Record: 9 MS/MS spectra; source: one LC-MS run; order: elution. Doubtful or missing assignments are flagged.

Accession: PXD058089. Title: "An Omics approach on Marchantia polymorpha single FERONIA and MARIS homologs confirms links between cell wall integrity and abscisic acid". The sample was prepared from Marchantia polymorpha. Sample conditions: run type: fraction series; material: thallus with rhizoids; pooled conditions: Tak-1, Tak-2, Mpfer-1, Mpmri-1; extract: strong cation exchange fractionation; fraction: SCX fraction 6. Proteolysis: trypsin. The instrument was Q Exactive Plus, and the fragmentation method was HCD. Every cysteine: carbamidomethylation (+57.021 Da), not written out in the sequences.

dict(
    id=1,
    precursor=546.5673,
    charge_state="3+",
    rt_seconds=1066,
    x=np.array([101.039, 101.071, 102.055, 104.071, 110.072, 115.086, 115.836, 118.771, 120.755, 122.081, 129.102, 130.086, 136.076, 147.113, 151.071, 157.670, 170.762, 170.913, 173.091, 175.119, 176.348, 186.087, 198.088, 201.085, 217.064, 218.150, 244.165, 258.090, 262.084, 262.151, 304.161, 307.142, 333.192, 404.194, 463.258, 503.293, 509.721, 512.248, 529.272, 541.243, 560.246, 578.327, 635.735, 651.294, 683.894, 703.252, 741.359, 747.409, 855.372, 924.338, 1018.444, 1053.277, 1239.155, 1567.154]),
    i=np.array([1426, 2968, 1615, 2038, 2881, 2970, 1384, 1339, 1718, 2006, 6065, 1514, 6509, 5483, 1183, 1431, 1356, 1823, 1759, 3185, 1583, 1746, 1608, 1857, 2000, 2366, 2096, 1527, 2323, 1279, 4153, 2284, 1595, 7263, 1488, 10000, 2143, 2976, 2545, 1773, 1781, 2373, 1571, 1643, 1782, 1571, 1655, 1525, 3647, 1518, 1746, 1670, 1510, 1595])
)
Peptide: M[+15.9949]NGQATYDAQHPCK with an M+1 precursor
Assignment confidence: high
Lower-ranked matches: n/a
Elemental formula: C66H101N21O24S2
Theoretical neutral mass: 1635.6770 Da
Matched intensity: 37%
Fragment assignments: y3 (404.194); Y immonium (136.076); y1-H2O (129.102); y1 (147.113); y7 (855.372); Q immonium (101.071); H immonium (110.072); b2 (262.084); y2 (307.142); y8^2 (509.721); y9^2 (560.246); y8 (1018.444); b2-CH4SO (198.088); y1-NH3 (130.086)

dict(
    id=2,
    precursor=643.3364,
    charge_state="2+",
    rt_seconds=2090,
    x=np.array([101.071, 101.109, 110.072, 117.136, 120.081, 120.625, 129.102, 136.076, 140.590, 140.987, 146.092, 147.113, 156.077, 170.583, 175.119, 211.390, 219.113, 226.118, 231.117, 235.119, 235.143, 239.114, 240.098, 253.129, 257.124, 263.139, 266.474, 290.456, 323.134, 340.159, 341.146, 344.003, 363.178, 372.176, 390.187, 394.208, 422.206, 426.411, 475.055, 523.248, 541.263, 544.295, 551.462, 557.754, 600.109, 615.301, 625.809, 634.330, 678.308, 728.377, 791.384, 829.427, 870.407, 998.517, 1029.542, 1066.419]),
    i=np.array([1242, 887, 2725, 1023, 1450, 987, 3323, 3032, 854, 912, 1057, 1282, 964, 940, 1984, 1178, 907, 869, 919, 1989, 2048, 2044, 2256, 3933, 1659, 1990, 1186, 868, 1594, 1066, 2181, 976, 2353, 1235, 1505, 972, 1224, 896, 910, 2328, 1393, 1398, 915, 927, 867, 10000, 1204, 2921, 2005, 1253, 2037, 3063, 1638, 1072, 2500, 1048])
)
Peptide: QQTVTIPQHPH
Assignment confidence: high
Lower-ranked matches: n/a
Elemental formula: C56H88N18O17
Theoretical neutral mass: 1284.6575 Da
Matched intensity: 49%
Fragment assignments: y5 (615.301); y2 (253.129); y7 (829.427); p-H2O^2 (634.330); H immonium (110.072); y9 (1029.542); internal PQH (363.178); b2-NH3 (240.098); b3-NH3 (341.146); b2-H2O (239.114); y2-H2O (235.119); b2 (257.124); y3 (390.187); b5-NH3 (541.263); y6 (728.377); a1 (101.071); y3-H2O (372.176); b3-H2O (340.159); y1 (156.077); internal PQ (226.118)

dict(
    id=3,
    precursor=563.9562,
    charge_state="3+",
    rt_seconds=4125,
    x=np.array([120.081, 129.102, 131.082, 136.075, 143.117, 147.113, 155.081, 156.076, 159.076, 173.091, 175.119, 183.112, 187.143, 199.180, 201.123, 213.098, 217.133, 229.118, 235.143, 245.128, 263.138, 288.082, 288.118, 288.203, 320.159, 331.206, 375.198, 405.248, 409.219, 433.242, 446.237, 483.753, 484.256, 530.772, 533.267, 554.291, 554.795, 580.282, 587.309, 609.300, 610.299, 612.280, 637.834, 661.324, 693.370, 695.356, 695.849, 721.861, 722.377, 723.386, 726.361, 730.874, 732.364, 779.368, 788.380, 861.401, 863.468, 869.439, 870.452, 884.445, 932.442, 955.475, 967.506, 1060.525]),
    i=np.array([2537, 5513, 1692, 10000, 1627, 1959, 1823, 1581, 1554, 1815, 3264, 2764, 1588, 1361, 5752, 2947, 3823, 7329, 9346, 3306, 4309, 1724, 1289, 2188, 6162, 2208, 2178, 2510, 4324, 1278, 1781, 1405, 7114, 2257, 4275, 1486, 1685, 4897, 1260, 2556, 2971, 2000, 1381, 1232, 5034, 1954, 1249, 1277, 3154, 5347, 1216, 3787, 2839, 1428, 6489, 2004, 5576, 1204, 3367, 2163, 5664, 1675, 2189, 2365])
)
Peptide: LDADTLKAEAQSAAER with an M+1 precursor
Assignment confidence: high
Lower-ranked matches: n/a
Elemental formula: C69H117N21O28
Theoretical neutral mass: 1687.8377 Da
Matched intensity: 31%
Fragment assignments: b2 (229.118); y15^2 (788.380); a2 (201.123); y9 (932.442); y5 (533.267); y14^2 (730.874); y1 (175.119); y7 (732.364); y10 (1060.525); y10^2 (530.772); y3 (375.198); y8 (861.401); y13^2 (695.356); y4 (446.237); y15-H2O^2 (779.368); y12^2 (637.834); internal ADT (288.118); y14-H2O^2 (721.861); y11^2 (587.309); y6 (661.324)

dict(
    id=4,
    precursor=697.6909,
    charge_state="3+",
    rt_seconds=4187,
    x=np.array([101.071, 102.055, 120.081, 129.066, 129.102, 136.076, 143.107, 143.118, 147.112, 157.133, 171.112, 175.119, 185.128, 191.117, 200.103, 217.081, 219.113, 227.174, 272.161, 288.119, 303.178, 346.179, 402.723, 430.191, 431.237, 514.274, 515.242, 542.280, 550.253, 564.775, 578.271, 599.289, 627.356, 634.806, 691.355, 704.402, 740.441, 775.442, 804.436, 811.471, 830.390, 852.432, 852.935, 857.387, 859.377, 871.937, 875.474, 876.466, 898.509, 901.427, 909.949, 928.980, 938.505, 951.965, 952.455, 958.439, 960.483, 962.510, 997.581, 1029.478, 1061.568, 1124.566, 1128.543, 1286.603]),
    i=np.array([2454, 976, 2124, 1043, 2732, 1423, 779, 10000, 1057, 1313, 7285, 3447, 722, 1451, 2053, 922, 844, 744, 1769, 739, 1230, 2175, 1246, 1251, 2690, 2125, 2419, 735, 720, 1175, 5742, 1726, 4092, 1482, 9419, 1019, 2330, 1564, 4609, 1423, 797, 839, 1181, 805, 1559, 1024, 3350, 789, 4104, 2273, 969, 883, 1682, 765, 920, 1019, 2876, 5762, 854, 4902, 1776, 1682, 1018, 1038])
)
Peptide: AVTDAEKDAQVSAILM[+15.9949]QQR with an M+1 precursor
Assignment confidence: high
Lower-ranked matches: n/a
Elemental formula: C86H148N26O32S
Theoretical neutral mass: 2089.0474 Da
Matched intensity: 79%
Fragment assignments: a2 (143.118); y5 (691.355); b2 (171.112); y8 (962.510); y4 (578.271); b10 (1029.478); y6 (804.436); y8-CH4SO (898.509); y5-CH4SO (627.356); y1 (175.119); y7 (875.474); y17^2 (960.483); y3 (431.237); Q immonium (101.071); b10^2 (515.242); y6-CH4SO (740.441); b9 (901.427); y5^2 (346.179); y4-CH4SO (514.274); internal AQ (200.103); y9 (1061.568); b3 (272.161); b12-H2O^2 (599.289); b13-H2O^2 (634.806); internal AI-CO (157.133); y6^2 (402.723); y2 (303.178); y15^2 iso1 (852.935); b11^2 (564.775); b13 (1286.603); b11 (1128.543); E immonium (102.055); y16^2 (909.949); internal TD (217.081); y9-CH4SO (997.581); y15^2 (852.432); b8 (830.390); y17-NH3^2 (951.965); internal IL (227.174); internal TDA (288.119); internal AI (185.128)

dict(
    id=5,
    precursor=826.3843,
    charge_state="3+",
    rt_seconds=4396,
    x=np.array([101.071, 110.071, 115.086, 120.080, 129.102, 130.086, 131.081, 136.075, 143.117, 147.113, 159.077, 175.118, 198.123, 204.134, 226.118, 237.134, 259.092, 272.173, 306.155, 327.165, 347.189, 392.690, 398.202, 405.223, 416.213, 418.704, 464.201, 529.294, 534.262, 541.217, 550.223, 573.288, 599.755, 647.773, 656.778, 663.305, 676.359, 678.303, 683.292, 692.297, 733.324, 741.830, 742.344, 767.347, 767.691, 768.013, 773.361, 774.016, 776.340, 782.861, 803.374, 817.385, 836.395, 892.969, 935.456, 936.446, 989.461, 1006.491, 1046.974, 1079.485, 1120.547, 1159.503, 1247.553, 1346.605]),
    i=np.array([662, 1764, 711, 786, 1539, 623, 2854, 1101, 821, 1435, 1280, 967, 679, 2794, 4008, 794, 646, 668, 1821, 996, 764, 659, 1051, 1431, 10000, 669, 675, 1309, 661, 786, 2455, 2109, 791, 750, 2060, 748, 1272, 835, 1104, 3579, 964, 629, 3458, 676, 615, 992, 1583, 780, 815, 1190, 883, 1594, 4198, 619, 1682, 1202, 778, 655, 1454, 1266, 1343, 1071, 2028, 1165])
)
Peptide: SAPQTYQGHDGDVNAVCFLPDGK with an M+1 precursor
Assignment confidence: fairly high
Lower-ranked matches: n/a
Elemental formula: C106H158N30O37S
Theoretical neutral mass: 2475.1125 Da
Matched intensity: 50%
Fragment assignments: y4 (416.213); y7 (836.395); internal PQ (226.118); a2 (131.081); y2 (204.134); H immonium (110.071); y8 (935.456); y1-H2O (129.102); y19^2 (1046.974); y1 (147.113); y10 (1120.547); y5 (529.294); b2 (159.077); y6 (676.359); b20^2 (1079.485); Y immonium (136.075); y4-H2O (398.202); internal PQT (327.165); F immonium (120.080); y9-NH3 (989.461); internal PQ-CO (198.123); y7^2 (418.704); Q immonium (101.071); y9 (1006.491); y1-NH3 (130.086)

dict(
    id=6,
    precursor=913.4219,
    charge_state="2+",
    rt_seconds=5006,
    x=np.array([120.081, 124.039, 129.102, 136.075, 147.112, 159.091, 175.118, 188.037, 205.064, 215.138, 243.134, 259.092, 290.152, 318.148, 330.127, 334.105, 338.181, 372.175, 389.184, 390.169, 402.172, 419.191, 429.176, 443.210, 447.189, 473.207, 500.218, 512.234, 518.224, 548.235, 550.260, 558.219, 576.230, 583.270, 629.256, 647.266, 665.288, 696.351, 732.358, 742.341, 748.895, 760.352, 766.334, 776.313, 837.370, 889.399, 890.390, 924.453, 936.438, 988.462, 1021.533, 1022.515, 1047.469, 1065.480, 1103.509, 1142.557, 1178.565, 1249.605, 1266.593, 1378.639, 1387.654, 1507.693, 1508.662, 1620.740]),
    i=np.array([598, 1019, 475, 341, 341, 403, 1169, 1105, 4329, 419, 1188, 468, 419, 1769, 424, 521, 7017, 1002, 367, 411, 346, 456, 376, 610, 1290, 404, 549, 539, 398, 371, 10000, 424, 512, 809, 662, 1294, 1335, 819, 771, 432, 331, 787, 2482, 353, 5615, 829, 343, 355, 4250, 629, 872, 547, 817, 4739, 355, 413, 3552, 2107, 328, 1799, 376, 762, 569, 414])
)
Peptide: GM[+15.9949]LEEALEVATDPDYR with an M+1 precursor
Assignment confidence: high
Lower-ranked matches: n/a
Elemental formula: C77H121N19O30S
Theoretical neutral mass: 1823.8247 Da
Matched intensity: 85%
Fragment assignments: y4 (550.260); y2 (338.181); y7 (837.370); y9 (1065.480); b2 (205.064); y8 (936.438); y10 (1178.565); y6 (766.334); y11 (1249.605); y12 (1378.639); b3 (318.148); y5 (665.288); b6 (647.266); b4 (447.189); internal LE (243.134); y1 (175.118); internal LEE (372.175); b8 (889.399); b7-CH4SO (696.351); y9-H2O (1047.469); b6-CH4SO (583.270); b7 (760.352); a7 (732.358); y13 (1507.693); b6-H2O (629.256); b9 (988.462); internal LEEA (443.210); b5-CH4SO (512.234); b5 (576.230); internal EE (259.092); a4 (419.191); b7-H2O (742.341); b5-H2O (558.219); internal EEA (330.127); internal LE-CO (215.138); a3 (290.152); internal M[+15.9949]LE (390.169); b4-H2O (429.176); a5 (548.235); Y immonium (136.075)

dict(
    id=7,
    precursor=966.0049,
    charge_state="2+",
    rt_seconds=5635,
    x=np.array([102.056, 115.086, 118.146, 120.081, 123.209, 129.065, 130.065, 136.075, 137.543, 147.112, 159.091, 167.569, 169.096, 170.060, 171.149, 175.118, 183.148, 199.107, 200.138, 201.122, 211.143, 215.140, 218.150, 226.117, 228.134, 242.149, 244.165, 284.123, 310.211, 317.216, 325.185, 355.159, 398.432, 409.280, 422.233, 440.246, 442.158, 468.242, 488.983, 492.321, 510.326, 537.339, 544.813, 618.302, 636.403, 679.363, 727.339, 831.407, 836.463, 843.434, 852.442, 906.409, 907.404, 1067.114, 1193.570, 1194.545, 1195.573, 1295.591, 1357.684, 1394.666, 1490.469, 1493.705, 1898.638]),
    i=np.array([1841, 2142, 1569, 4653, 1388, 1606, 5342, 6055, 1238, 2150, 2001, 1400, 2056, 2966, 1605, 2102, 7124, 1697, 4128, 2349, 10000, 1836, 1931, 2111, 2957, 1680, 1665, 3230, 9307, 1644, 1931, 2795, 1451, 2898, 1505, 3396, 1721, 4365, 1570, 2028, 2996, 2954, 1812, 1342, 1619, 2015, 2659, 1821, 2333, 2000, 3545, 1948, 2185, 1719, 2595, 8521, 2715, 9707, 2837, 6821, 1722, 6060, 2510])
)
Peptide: NLPIVVTPSQ[+0.9840]LEEEFSK
Assignment confidence: medium
Lower-ranked matches: n/a
Fragment assignments: y11 (1295.591); internal PIV (310.211); y10 (1194.545); y12 (1394.666); F immonium (120.081); a2 (200.138); y15^2 (852.442); internal PIVVT (510.326); b2 (228.134); b5 (537.339); internal PIVV (409.280); y1 (147.112); y15-H2O^2 (843.434); b3 (325.185); E immonium (102.056); b6 (636.403)

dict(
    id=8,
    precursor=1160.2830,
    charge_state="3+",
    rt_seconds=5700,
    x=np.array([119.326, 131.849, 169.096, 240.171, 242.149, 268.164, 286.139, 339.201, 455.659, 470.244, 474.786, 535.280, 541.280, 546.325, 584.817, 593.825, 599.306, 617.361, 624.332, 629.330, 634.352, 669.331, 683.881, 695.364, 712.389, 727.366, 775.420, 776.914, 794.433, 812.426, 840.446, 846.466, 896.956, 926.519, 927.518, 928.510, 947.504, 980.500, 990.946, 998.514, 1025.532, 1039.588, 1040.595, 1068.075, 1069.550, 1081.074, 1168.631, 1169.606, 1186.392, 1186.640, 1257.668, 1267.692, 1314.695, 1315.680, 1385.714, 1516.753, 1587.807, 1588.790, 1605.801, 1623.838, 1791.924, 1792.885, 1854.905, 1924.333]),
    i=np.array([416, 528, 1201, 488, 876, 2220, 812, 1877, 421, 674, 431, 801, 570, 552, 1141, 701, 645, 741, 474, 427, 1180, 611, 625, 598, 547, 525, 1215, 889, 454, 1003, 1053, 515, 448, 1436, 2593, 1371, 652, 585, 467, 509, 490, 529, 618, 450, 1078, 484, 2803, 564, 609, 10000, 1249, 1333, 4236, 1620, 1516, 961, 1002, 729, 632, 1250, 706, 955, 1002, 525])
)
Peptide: LQAQSALQSAAVVVEGAPAVAMAGAPAATASAAAQSIK with an M+1 precursor
Assignment confidence: high
Lower-ranked matches: n/a
Elemental formula: C149H253N43O50S
Theoretical neutral mass: 3476.8297 Da
Matched intensity: 63%
Fragment assignments: y13 (1186.640); y15 (1314.695); b12 (1168.631); internal PAV (268.164); internal APAV (339.201); y16 (1385.714); b13 (1267.692); b17 (1623.838); y14 (1257.668); y8 (775.420); internal AP (169.096); y13-H2O^2 (584.817); b11 (1069.550); b8 (840.446); y18 (1587.807); y17 (1516.753); b2 (242.149); internal VEG (286.139); y6 (617.361); b19 (1791.924); y13^2 (593.825); y10 (947.504); b6 (599.306); b7-NH3 (695.364); b10-H2O (980.500); y13-NH3 (1169.606); y5 (546.325); b7 (712.389); y9 (846.466); b10 (998.514); y14^2 (629.330)

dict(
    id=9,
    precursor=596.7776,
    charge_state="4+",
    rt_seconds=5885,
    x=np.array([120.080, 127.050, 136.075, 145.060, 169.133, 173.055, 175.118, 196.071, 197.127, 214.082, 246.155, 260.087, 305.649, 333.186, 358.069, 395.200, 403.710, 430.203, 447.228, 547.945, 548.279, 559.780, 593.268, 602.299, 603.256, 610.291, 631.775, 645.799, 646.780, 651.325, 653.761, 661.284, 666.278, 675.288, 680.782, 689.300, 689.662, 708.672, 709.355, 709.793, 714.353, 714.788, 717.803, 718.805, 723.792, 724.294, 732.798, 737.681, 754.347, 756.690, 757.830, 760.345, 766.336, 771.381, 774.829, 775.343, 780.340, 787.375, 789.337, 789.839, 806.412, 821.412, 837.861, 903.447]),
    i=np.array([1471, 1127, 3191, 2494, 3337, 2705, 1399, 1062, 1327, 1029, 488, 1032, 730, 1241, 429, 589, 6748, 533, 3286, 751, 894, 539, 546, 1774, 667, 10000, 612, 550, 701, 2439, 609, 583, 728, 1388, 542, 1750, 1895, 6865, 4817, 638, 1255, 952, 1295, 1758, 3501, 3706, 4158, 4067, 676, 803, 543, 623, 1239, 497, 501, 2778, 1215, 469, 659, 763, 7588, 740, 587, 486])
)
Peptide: unassigned